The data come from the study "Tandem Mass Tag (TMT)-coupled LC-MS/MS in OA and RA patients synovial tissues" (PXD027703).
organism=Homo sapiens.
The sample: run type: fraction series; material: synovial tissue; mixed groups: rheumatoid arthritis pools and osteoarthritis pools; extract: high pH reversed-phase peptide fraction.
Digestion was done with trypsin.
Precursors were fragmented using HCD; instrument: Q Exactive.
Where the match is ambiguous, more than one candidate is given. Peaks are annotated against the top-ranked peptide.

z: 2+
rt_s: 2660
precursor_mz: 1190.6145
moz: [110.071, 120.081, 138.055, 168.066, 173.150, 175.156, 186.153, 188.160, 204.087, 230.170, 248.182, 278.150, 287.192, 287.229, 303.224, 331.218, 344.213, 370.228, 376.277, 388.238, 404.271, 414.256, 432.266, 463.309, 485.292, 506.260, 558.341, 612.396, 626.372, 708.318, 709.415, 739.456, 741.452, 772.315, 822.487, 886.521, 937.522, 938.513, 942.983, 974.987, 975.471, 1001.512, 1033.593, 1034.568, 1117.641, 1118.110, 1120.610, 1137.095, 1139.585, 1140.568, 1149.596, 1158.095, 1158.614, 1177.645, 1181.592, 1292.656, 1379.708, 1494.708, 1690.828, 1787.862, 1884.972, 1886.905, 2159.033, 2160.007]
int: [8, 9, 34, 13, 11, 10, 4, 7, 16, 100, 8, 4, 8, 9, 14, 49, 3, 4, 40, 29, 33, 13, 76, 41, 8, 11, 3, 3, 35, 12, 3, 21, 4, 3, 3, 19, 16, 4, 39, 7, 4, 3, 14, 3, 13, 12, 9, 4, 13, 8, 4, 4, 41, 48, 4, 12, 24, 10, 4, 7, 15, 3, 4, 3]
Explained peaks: y1 +K[+229.1629] (376.277) | y2 +S (463.309) | y4 +LY (739.456) | y5 +F (886.521) | y6 +F (1033.593) | y8 +GS (1177.645) | y10 +SD (1379.708) | y15^2 (974.987) | b1 +[+229.1629]-T (331.218) | b2 +T (432.266) | b4 +PP (626.372) | b7 +M[+15.9949]LD (1001.512) | b12 (1494.708) | y15-CH4SO (1884.972) | y15-CH4SO^2 (942.983) | b2-H2O (414.256) | b7-CH4SO (937.522) | b9-CH4SO (1139.585) | a1 (303.224) | a2 (404.271) | precursor-CH4SO^2 (1158.614) | imm. F (120.081) | cleaved tag (230.170)
Ranking:
1. [+229.1629]-TTPPM[+15.9949]LDSDGSFFLYSK[+229.1629] (confident, 99%)
Modified residues: a TMT 6/10/11-plex tag on the N-terminus, oxidation on M5 and a TMT 6/10/11-plex tag on K17
Molecular formula: C103[13C]8H168N20[15N]2O33S
Monoisotopic mass: 2379.2074 Da
Mass error: +3.0 ppm
Matched intensity: 68%
Bond coverage: 10 of 16
Observed mass: 2379.214 Da